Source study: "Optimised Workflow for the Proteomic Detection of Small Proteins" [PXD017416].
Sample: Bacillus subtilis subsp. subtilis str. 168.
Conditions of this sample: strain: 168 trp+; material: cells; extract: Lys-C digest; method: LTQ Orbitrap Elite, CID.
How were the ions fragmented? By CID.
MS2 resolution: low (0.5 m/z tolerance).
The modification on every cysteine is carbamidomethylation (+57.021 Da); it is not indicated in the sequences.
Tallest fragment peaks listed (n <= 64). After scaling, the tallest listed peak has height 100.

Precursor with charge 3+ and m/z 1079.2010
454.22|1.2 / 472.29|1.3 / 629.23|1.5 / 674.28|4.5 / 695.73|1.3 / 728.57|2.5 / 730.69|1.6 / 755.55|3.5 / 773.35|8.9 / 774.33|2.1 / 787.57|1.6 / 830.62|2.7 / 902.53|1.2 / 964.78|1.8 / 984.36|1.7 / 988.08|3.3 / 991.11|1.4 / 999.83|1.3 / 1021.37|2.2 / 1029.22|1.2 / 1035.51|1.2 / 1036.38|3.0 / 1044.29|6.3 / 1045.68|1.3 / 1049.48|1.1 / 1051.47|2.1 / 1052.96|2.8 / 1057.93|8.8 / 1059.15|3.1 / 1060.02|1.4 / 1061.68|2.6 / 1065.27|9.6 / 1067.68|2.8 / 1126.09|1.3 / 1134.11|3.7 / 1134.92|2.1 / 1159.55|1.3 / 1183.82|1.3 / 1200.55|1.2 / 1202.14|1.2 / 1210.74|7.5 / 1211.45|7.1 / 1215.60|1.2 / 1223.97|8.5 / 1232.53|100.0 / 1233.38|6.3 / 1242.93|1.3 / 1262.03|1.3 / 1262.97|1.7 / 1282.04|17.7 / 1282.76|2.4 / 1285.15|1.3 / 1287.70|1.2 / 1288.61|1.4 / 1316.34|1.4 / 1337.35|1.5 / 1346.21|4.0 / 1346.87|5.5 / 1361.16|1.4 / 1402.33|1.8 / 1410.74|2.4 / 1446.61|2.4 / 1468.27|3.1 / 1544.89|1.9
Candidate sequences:
* DWDQEVPVYEK[Carbamyl]GSSLASRASSGEVLNGLAK	outside chance, 30%
Neutral mass: 3234.581 Da
Marked peaks: 674.28: b5, 773.35: b6, 774.33: b6 iso1, 830.62: y17(2+), 988.08: y20(2+), 1134.11: y22(2+), 1223.97: y24-NH3(2+), 1232.53: y24(2+), 1282.04: y25(2+), 1346.21: y26(2+)